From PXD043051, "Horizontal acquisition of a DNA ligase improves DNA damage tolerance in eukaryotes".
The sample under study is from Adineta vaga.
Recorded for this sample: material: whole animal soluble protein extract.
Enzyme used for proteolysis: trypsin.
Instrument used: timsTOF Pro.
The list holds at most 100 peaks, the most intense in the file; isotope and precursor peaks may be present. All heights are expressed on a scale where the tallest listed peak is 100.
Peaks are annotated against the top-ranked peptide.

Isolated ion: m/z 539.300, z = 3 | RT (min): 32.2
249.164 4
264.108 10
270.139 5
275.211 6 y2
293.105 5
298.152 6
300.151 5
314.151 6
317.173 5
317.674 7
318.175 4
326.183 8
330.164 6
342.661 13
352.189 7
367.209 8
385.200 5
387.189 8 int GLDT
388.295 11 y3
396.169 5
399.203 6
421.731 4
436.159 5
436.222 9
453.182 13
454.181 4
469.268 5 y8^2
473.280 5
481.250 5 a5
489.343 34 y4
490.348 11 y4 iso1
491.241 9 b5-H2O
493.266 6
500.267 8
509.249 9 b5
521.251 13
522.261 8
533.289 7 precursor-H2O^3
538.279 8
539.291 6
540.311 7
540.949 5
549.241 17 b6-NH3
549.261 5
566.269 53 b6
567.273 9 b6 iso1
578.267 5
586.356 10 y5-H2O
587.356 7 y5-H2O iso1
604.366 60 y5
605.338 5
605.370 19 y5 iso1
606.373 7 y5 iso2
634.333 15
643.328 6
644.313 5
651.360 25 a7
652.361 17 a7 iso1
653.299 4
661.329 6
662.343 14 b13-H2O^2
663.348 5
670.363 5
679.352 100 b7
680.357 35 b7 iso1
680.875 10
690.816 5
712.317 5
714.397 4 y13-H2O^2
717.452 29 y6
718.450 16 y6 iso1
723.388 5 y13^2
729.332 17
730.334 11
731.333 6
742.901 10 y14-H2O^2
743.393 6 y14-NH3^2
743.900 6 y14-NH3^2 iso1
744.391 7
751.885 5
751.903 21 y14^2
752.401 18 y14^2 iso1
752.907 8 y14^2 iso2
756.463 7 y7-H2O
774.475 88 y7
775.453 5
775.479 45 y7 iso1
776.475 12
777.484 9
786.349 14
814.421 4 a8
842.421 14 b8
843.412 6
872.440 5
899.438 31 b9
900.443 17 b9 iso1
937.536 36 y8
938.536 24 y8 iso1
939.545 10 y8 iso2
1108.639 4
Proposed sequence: LGSHNGLYGLDTIKK
Confidence: 99%
PTMs: none
Chemical formula: C72H118N20O22
Calculated mass: 1614.8730 Da
Share of listed intensity explained: 69%
Bonds covered: 11 of 14
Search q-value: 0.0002
Neutral mass: 1614.878 Da
Order taken from the database: S3-N5